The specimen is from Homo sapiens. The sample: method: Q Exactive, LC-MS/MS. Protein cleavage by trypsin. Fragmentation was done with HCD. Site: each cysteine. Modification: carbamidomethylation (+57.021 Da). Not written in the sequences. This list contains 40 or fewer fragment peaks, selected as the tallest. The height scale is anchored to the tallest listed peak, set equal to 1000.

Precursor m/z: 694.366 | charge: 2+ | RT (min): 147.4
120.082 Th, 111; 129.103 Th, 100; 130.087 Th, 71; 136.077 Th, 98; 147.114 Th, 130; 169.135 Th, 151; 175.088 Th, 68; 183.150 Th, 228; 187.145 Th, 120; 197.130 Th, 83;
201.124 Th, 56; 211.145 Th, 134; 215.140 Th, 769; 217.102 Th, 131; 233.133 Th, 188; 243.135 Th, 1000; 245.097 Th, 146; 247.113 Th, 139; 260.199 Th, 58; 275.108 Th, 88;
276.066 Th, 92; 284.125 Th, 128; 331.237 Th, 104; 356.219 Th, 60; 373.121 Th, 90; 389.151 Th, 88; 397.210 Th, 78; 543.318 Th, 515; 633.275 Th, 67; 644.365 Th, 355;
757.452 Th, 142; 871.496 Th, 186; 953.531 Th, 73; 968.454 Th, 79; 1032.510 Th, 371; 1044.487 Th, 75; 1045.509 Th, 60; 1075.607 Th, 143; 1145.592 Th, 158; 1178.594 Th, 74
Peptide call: LEICN(+0.98)LTPDALK
Confidence in the match: 0.99
Calculated mass: 1386.7065 Da
Share of listed intensity explained: 62%
From protein: Calpain-1 catalytic subunit (CAPN1, P07384)
Protein positions: 348-359
Protein's organism: Homo sapiens
Order not shown by the fragments: L1-E2, C4-N5, P8-D9
Annotated peaks:
y1 147.114
y2 260.199
y3 331.237
y5 543.318
y6 644.365
y7 757.452
y9 1032.510
y10 1145.592
b2 243.135
b3 356.219
y1-H2O 129.103
y1-NH3 130.087
a2 215.140
CN(+0.98) internal 276.066
PDA internal 284.125
ICN(+0.98) internal 389.151
PDAL internal 397.210